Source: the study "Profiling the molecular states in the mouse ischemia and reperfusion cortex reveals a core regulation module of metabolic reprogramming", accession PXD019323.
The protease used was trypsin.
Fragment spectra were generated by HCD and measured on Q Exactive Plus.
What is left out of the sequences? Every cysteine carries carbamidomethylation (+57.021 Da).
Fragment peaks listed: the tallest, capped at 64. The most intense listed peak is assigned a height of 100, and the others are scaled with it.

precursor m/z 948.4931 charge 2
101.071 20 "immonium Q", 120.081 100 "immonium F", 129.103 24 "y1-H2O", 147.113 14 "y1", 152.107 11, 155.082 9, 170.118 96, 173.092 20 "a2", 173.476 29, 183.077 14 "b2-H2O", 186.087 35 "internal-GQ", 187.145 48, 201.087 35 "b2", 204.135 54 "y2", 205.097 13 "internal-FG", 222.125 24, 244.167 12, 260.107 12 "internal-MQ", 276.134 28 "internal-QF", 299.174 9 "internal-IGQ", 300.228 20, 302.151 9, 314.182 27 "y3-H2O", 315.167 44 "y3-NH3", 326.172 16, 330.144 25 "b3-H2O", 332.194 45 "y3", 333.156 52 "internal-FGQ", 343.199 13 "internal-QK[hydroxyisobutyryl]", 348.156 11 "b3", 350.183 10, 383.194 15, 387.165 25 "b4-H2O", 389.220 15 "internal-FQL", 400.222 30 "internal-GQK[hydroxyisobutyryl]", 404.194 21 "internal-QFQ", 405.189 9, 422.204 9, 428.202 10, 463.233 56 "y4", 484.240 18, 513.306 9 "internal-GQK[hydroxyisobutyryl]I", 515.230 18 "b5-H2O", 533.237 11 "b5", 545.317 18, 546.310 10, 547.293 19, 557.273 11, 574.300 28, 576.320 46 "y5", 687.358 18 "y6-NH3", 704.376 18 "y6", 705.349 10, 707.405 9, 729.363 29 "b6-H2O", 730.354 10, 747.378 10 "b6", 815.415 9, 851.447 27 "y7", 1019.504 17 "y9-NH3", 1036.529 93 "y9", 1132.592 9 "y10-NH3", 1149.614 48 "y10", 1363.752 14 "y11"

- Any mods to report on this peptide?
  Yes (hydroxyisobutyrylation on K6).

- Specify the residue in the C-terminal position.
  Residue: lysine (K).

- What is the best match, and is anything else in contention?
  EAFGQK[hydroxyisobutyryl]IGQFQLMQGK 90%

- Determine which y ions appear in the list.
  y1, y2, y3, y4, y5, y6, y7, y9, y10 and y11.

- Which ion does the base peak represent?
  Assignment for m/z 120.081: immonium F, i.e. the immonium ion of phenylalanine.

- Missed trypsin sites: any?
  None present.

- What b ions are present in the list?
  b2, b3, b5 and b6.